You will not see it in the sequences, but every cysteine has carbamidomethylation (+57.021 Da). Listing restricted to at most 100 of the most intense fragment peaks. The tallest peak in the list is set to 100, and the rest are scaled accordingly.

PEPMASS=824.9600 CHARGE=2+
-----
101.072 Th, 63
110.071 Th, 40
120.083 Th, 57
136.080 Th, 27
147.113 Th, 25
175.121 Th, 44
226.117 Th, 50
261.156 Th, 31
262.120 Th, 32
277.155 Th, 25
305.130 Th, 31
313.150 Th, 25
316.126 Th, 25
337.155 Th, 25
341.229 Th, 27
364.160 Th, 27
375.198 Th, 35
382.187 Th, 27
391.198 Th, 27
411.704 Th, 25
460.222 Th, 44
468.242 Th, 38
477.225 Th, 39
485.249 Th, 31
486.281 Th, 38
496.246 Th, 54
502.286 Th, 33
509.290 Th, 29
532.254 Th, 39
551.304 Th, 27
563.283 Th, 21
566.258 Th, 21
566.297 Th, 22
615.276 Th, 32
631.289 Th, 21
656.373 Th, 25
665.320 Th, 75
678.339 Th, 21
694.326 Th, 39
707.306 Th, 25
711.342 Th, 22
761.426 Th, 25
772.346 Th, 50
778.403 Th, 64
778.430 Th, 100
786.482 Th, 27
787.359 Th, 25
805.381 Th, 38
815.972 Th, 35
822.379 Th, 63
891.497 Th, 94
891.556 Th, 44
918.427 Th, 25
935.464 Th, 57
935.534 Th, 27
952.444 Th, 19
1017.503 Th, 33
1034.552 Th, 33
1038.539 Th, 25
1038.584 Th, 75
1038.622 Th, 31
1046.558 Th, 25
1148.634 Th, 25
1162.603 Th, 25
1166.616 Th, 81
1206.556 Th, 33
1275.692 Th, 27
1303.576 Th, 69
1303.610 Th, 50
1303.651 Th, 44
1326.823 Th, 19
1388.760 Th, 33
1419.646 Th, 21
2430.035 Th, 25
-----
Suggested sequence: HGQATAQQLVQLLNK
Confidence in the match: 99%
Close rivals: none
Chemical formula: C71H121N23O22 | Backbone bonds with an ion: 9 of 14 | Protein: Serologically defined colon cancer antigen 8 homolog (Sdccag8, Q80UF4) | Order not fixed by the main ion series: H1-A6
Peaks accounted for:
147.113  y1
261.156  y2
566.258  b6
694.326  b7
822.379  b8
411.704  b8++
935.464  b9
468.242  b9++
1034.552  b10
1162.603  b11
1275.692  b12
1388.760  b13
305.130  b3-H2O
477.225  b5-H2O
918.427  b9-NH3
1017.503  b10-NH3
101.072  Q immonium
110.071  H immonium

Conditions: organism=Mus musculus. Testis lysates immunoprecipitated with anti-GFP mAb magnetic beads; SDS elution, TCA precipitation, reduction/alkylation, trypsin digestion; nanoLC C18 90 min gradient on TripleTOF 5600, IDA mode. Conditions of this sample: material: testis; genotype: PRSS37-EGFP knock-in heterozygous; extract: anti-GFP immunoprecipitation. Digestion of the proteins employed trypsin. Instrument: TripleTOF 5600.